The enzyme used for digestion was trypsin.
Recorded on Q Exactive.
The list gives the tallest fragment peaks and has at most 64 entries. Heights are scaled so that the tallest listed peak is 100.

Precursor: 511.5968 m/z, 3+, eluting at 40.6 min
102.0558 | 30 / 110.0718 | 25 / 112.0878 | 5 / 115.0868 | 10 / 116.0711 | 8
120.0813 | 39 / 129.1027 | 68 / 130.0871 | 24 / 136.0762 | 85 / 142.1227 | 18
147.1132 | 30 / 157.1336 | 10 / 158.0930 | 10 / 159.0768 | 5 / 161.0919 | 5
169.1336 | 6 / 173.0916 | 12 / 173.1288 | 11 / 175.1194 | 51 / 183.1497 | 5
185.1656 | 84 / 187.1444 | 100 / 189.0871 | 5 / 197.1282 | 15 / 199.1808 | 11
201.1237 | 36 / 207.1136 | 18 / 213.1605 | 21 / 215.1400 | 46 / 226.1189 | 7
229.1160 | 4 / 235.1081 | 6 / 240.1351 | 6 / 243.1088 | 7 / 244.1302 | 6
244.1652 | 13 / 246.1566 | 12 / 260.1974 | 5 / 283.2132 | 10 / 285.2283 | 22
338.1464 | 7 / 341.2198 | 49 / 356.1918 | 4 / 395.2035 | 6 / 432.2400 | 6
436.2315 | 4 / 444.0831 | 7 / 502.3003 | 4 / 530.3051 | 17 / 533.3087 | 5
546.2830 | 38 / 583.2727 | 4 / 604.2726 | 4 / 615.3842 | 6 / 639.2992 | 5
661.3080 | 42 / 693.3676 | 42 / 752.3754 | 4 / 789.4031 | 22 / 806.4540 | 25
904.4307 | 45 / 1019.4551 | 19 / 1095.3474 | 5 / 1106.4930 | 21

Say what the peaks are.
112.0878 [Imm-R-NH3], 158.0930 [y1-NH3], 175.1194 [y1], 185.1656 [a2], 213.1605 [b2], 246.1566 [y2], 395.2035 [y6++], 432.2400 [y3], 546.2830 [y4], 604.2726 [y10++], 661.3080 [y5], 789.4031 [y6], 904.4307 [y7], 1019.4551 [y8], 1106.4930 [y9]

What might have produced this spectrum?
1. LVLTSDDKDNWAR	confident

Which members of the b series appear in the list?
b2.

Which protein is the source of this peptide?
Transcription elongation factor GreA (greA, A0AA87NKW6, Treponema medium), residues 248 to 260.

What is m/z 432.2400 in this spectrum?
mz=432.2400; ion=y3; description=the last 3 residues (WAR), charge 1+

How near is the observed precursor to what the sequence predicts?
The error is +3.6 ppm relative to the theoretical m/z of 511.5950.